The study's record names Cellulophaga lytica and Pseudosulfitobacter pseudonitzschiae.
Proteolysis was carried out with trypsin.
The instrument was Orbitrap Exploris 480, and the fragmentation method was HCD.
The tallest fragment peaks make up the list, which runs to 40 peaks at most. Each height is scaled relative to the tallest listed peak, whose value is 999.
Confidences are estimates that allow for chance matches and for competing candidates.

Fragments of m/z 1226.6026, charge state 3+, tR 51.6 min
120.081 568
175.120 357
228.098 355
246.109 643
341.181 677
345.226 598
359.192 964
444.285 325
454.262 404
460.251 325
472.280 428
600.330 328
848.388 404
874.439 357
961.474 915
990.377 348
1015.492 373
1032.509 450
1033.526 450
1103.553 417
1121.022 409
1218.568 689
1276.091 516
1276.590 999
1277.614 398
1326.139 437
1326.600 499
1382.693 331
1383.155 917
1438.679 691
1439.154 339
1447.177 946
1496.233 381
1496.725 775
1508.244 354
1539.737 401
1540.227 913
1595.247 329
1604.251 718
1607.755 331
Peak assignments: 1276.590 y23++ 13C, 359.192 b4, 1540.227 y28++ 13C, 1496.725 y27++ 13C, 341.181 b4-H2O, 246.109 b3, 120.081 immonium F, 1276.091 y23++, 472.280 b5, 1121.022 y21++, 848.388 y7, 454.262 b5-H2O, 1539.737 y28++, 1496.233 y27++, 228.098 b3-H2O, 1595.247 y29-NH3++, 600.330 b6, 444.285 a5
Match: SGTLLQSVQNVFYGLTGAHTNDDLQAVQEEM[+15.9949]APK
Match confidence: 60%
Other contenders: something unlisted, 40%